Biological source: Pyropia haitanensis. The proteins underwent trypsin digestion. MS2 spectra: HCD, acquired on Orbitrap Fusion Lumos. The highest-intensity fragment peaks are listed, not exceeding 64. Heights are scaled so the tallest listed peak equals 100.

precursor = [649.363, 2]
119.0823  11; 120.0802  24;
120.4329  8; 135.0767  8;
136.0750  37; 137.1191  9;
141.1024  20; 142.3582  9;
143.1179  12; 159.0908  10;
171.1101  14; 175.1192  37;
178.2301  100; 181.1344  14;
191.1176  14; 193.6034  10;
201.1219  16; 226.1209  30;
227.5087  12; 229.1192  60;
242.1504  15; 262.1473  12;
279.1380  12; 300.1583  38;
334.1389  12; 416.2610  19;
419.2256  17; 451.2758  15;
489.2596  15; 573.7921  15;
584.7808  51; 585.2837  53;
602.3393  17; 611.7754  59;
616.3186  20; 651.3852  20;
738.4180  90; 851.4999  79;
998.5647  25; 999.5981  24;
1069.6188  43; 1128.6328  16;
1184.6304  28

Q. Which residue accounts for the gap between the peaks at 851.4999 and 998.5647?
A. Measured gap 147.0648 versus residue mass 147.0684: a match to phenylalanine (F).

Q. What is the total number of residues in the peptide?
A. 11 residues long.

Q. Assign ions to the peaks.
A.
mz,ion
175.1192,y1 +R
651.3852,y5
738.4180,y6 +S
851.4999,y7 +L
998.5647,y8 +F
1069.6188,y9 +A
1184.6304,y10 +D
229.1192,b2 +ID
300.1583,b3 +A
201.1219,a2
334.1389,internal DAF
120.0802,immonium F
136.0750,immonium Y

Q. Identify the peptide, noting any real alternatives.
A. {"IDAFLSTVIYR": "99%"}

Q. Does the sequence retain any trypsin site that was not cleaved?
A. None.

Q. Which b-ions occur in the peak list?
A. b2 and b3.

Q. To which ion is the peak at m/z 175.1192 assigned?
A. m/z 175.1192 is identified as y1, representing the last residue (R), charge 1+.